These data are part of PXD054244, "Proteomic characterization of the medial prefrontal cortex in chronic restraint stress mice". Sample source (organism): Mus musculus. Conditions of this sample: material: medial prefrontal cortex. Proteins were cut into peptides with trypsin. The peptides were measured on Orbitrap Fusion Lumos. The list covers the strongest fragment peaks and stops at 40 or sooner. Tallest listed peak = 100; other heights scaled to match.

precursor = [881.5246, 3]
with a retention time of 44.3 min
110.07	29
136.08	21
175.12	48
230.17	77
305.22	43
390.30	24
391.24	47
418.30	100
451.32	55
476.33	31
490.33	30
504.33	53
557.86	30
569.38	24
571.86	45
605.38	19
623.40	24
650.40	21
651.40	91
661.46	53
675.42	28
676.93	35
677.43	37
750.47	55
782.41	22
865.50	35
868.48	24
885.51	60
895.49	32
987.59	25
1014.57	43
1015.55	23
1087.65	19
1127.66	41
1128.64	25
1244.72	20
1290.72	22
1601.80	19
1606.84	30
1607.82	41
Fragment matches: 175.12 = y1 +R, 569.38 = y5, 885.51 = y9, 1014.57 = y10 +E, 1127.66 = y11 +I, 1290.72 = y12 +Y, 418.30 = b1 +[TMTpro]-I, 490.33 = b3++ +K[TMTpro]E, 571.86 = b4++ +Y, 676.93 = b6++ +PL, 868.48 = y9-NH3, 390.30 = a1, 136.08 = imm. Y, 305.22 = tag ion, 677.43 = b6++ isotope
Possible peptides:
#1 [TMTpro]-IK[TMTpro]EYPLYIEGSATPVVVR	99%
Modified residues: a TMTpro tag on the N-terminus and a TMTpro tag on K2; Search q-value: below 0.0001; Protein: FERM domain-containing protein 4A (Frmd4a, Q8BIE6); Protein's organism: Mus musculus; Measured neutral mass: 2641.552 Da; Stretches of unproven order: K2-E3, P5-L6, G10-T13, P14-V17